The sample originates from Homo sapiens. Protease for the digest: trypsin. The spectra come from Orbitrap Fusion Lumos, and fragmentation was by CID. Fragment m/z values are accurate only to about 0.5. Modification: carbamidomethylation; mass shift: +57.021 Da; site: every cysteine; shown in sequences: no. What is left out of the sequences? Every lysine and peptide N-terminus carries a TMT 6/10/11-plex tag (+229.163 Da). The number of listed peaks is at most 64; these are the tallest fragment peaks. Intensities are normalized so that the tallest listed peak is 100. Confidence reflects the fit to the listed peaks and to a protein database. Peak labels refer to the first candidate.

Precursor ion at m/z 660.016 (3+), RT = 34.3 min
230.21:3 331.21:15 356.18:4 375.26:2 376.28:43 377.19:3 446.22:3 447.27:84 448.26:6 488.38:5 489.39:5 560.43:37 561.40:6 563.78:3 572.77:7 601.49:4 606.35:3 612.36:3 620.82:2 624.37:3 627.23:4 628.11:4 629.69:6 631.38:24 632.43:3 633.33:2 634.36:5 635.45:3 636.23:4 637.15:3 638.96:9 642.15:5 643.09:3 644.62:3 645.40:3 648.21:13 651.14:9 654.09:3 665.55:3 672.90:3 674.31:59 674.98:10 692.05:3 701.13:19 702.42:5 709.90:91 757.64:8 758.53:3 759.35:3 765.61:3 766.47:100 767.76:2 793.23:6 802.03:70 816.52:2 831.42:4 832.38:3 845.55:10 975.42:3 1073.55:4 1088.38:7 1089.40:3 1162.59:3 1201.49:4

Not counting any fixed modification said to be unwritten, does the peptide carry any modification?
No, nothing to report.

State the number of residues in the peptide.
It contains 15 residues.

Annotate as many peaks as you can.
y1	376.28
y2	447.27
y4	631.38
y5	702.42
y6	816.52
b1	331.21
b4	612.36
b9	1162.59
b10++	638.96
b11++	674.31
b12++	709.90
b13++	766.47
b14++	802.03
b12-H2O++	701.13
a6	831.42
y3 or y9++	560.43
y1 isotope	377.19
y2 isotope	448.26
y4 isotope	632.43

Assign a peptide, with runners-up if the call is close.
1. TPPSSCDSTNAAIAK - 0.99

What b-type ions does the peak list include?
b1, b4, b9, b10, b11, b12, b13 and b14.

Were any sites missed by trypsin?
No missed sites.

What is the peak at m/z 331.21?
The peak at m/z 331.21 is assigned to b1, which represents the first residue (T), charge 1+.